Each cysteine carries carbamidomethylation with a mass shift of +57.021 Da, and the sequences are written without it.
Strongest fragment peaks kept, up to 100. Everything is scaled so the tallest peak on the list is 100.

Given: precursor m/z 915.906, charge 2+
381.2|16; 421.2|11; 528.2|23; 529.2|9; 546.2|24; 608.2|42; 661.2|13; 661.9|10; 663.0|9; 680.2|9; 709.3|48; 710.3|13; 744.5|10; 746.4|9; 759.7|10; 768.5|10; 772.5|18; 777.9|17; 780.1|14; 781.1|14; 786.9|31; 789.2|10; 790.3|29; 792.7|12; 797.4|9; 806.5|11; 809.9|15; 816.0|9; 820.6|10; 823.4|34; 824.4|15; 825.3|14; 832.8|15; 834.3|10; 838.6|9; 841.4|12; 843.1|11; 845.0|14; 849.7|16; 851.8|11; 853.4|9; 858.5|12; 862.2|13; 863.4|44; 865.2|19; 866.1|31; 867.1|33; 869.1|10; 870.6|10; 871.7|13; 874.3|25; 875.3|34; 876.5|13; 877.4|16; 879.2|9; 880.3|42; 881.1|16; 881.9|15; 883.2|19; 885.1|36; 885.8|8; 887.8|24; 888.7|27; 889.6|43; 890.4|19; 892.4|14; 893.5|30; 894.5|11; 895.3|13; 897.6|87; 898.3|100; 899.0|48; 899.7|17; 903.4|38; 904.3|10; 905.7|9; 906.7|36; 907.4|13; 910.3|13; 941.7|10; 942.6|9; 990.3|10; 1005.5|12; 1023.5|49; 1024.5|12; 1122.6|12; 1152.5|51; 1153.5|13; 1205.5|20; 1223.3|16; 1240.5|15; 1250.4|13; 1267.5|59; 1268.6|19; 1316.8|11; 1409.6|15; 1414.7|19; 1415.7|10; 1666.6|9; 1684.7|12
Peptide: EEGTFDELSNTGEQFK, almost certain, 99%
Mods: none | Molecular formula: C78H115N19O32 | Matched intensity: 33% | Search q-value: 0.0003
Assigned peaks: 546.2 [b5-18], 608.2 [y5], 661.2 [b6-18], 709.3 [y6], 710.3 [y6+i], 786.9 [y14(2+)], 790.3 [b7-18], 823.4 [y7], 824.4 [y7+i], 903.4 [b8-18], 904.3 [b8-18+i], 906.7 [p-18(2+)], 910.3 [y8], 990.3 [b9-18], 1005.5 [y9-18], 1023.5 [y9], 1024.5 [y9+i], 1152.5 [y10], 1153.5 [y10+i], 1205.5 [b11-18], 1267.5 [y11], 1268.6 [y11+i], 1409.6 [b13], 1414.7 [y12], 1415.7 [y12+i], 1666.6 [b15-18], 1684.7 [b15 or y15-17]

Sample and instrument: Protein cleavage by trypsin. Which fragmentation method? CID. Fragments were measured at unit resolution, so match them within 0.5 m/z.